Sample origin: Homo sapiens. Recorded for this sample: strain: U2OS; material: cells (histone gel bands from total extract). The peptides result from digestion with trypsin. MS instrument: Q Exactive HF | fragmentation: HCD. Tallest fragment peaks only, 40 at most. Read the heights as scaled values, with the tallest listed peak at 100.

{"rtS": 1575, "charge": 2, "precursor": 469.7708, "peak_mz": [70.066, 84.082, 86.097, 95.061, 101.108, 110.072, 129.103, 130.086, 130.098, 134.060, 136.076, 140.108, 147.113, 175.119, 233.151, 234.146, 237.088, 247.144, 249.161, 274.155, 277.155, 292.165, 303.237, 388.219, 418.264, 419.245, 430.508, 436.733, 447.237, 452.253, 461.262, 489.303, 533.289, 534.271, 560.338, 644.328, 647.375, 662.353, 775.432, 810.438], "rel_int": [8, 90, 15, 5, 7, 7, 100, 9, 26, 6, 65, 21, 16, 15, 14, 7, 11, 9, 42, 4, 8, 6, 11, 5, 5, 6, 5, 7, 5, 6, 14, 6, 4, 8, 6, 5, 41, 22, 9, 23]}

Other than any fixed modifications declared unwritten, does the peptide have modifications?
Yes, the following: propionylation on K6.

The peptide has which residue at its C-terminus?
Lysine [K].

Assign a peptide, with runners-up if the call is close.
KYSAAK[+56.0262]SK
P(correct): 0.90
Other candidates: nothing close

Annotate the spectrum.
129.103 y1-18; 84.082 K-17 immonium; 136.076 Y immonium; 647.375 y6; 810.438 y7; 147.113 y1; 461.262 precursor-17^2; 130.086 y1-17; 101.108 a1; 234.146 y2; 292.165 b2; 560.338 y5; 489.303 y4; 418.264 y3; 274.155 b2-18